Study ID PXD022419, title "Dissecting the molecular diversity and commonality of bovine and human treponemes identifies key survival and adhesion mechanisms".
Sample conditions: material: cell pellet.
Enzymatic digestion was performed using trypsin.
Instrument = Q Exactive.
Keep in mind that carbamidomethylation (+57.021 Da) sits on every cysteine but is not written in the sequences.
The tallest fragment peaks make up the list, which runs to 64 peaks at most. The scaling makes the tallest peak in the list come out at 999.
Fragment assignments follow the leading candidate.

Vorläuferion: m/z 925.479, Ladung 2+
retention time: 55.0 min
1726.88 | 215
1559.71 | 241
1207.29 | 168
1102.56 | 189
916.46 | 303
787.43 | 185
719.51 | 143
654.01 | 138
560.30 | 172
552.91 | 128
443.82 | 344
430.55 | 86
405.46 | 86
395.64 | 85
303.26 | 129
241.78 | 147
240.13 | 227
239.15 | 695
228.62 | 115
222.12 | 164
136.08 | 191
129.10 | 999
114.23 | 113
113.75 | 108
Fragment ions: 129.10 = y_1-H2O; 239.15 = b_2-H2O; 916.46 = y_8; 240.13 = b_2-NH3; 136.08 = immonium Y; 1102.56 = y_9; 787.43 = y_7; 560.30 = y_5
ID: QKYNTLWENLGENIK
How sure: very likely
Calculated monoisotopic mass: 1848.9370 Da | Cleavages seen: 4 of 14 | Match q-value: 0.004 | Source protein: Urocanate reductase (FUT82_04145, A0A0B7GRK1) | Residues: 337-351